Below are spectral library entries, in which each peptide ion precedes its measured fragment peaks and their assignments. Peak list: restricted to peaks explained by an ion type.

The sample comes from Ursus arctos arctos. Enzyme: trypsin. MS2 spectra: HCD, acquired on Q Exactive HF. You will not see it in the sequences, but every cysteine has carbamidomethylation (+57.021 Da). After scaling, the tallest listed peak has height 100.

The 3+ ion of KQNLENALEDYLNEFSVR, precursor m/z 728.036
1271.60 : 29 <y(10)>
1254.57 : 10 <y(10)-NH3>
1155.57 : 31 <b(10)>
1142.55 : 31 <y(9)>
1027.52 : 26 <y(8)>
995.49 : 12 <b(17)-H2O^2+>
911.50 : 17 <b(8)>
864.46 : 52 <y(7)>
798.41 : 44 <b(7)>
781.38 : 15 <b(7)-NH3>
751.37 : 100 <y(6)>
734.35 : 12 <y(6)-NH3>
637.33 : 25 <y(5)>
613.34 : 12 <b(5)>
508.29 : 34 <y(4)>
399.71 : 11 <b(7)^2+>
361.22 : 18 <y(3)>
240.13 : 10 <b(2)-NH3>
175.12 : 35 <y(1)>
Estimated confidence: good, 90%